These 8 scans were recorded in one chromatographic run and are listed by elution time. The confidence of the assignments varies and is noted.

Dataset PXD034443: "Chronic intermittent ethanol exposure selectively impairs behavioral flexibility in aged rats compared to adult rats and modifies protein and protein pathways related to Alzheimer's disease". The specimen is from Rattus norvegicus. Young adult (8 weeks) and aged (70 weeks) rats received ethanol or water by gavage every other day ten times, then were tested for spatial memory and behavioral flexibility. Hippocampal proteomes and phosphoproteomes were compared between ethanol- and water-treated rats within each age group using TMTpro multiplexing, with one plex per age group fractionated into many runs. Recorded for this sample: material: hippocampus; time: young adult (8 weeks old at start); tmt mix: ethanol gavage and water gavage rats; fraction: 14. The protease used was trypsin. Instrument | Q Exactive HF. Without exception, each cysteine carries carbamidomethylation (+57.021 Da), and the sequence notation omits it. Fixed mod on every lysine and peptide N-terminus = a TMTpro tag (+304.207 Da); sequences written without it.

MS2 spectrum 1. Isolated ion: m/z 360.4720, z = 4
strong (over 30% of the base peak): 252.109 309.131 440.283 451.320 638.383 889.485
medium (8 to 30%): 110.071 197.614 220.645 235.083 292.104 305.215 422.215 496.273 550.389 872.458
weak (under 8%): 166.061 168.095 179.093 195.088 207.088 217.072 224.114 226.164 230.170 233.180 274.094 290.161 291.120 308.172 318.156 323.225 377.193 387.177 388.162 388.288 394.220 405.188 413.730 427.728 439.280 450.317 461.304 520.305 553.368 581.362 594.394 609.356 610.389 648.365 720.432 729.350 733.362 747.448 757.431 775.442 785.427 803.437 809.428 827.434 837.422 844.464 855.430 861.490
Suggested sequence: no peptide assigned
Neutral mass: 1437.859 Da

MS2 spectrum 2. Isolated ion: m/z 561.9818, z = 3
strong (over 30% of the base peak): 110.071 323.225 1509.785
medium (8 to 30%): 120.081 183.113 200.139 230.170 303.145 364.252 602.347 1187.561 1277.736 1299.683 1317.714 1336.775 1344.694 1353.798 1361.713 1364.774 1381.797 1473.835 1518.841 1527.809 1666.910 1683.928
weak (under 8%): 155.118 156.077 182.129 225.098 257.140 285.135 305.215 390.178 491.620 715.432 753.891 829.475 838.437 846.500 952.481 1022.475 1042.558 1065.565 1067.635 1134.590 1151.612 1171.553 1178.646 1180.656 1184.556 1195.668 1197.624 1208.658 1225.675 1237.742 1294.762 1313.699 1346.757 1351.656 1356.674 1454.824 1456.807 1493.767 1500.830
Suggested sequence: no confident match
Neutral mass: 1682.924 Da

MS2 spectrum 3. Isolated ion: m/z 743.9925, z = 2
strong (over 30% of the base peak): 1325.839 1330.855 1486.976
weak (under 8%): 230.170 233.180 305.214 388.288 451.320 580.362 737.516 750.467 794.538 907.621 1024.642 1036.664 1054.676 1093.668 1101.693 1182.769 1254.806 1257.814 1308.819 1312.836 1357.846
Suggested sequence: not identified
Neutral mass: 1485.970 Da

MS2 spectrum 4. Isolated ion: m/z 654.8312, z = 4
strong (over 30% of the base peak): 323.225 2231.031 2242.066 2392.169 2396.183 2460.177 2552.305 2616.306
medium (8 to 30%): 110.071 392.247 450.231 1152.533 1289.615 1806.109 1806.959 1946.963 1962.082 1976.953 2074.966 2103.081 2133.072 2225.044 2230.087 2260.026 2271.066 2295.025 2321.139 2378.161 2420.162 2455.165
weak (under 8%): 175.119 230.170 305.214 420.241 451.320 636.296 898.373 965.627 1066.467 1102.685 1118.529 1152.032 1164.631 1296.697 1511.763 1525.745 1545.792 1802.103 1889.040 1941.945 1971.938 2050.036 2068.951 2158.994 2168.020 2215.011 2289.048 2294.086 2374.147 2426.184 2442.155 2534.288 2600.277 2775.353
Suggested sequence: unassigned
Neutral mass: 2615.296 Da

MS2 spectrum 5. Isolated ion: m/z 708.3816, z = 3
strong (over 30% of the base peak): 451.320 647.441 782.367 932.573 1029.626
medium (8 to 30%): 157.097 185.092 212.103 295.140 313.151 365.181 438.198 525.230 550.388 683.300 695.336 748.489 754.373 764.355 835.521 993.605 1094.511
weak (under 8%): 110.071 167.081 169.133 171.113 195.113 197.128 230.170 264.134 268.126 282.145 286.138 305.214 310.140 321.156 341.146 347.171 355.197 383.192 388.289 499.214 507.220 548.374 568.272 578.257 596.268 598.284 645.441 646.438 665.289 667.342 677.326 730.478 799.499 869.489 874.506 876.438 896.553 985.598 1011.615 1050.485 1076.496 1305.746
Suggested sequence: no peptide assigned
Neutral mass: 2122.123 Da

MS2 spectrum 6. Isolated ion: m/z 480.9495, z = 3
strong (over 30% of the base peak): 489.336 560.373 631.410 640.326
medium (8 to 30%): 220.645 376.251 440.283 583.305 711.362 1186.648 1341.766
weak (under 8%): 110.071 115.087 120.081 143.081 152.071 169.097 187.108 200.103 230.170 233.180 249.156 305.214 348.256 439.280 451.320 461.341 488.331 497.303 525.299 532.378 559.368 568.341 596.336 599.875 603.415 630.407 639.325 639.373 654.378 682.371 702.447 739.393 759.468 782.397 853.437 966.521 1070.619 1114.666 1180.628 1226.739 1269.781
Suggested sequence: no confident match
Neutral mass: 1439.827 Da

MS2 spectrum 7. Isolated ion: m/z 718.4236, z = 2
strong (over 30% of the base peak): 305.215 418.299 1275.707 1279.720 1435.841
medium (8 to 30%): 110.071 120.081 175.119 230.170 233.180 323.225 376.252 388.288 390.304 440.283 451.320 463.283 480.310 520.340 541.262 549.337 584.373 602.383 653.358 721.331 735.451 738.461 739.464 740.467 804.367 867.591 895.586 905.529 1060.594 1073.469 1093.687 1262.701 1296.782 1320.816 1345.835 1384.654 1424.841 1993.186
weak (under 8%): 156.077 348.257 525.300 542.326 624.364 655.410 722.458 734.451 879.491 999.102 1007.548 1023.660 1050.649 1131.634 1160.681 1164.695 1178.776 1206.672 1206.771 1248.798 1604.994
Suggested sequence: unknown
Neutral mass: 1434.833 Da

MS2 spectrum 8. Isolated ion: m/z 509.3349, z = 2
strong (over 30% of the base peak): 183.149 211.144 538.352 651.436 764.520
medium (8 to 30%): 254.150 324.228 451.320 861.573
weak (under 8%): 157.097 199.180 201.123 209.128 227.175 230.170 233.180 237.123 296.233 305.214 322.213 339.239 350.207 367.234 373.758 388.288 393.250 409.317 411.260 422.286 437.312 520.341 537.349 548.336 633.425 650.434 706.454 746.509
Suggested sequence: unassigned
Neutral mass: 1016.655 Da